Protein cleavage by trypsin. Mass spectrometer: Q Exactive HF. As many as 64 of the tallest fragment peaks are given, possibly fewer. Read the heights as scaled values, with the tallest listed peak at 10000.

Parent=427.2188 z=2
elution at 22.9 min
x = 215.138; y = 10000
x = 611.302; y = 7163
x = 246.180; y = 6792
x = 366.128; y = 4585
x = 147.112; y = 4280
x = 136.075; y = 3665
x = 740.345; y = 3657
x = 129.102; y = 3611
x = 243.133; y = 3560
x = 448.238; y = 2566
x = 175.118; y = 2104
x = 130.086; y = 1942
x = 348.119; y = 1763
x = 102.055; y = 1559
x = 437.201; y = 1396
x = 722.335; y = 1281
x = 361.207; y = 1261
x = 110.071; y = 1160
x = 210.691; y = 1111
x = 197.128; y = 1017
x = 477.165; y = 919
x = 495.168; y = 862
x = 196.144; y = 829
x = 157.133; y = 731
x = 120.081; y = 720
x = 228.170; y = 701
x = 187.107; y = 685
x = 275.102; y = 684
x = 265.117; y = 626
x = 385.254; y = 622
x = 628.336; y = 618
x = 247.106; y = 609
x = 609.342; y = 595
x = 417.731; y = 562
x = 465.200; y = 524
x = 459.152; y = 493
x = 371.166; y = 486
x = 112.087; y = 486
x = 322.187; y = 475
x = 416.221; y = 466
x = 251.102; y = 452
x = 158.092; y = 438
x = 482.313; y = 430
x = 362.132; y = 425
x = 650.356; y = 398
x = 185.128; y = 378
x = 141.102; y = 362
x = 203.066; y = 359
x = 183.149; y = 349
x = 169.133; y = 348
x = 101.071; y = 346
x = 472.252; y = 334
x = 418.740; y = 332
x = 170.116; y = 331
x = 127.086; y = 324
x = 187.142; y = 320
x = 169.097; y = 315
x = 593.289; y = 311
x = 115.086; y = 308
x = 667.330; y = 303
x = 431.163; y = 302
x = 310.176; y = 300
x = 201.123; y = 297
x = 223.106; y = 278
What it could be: {"LEYSDVK": "99%"}
Mods: none | Elemental formula: C38H60N8O14 | Precursor mass error: +0.2 ppm | Cleavages seen: 6 of 6 | Measured neutral mass: 852.423 Da
Identified fragments:
mz,ion
147.112,y1
246.180,y2
361.207,y3
448.238,y4
611.302,y5
740.345,y6
243.133,b2
129.102,y1-H2O
130.086,y1-NH3
228.170,y2-H2O
593.289,y5-H2O
722.335,y6-H2O
215.138,a2
203.066,int SD
223.106,int YS-CO
251.102,int YS
348.119,int YSD-H2O
366.128,int YSD
465.200,int YSDV
495.168,int EYSD
102.055,Imm-E
136.075,Imm-Y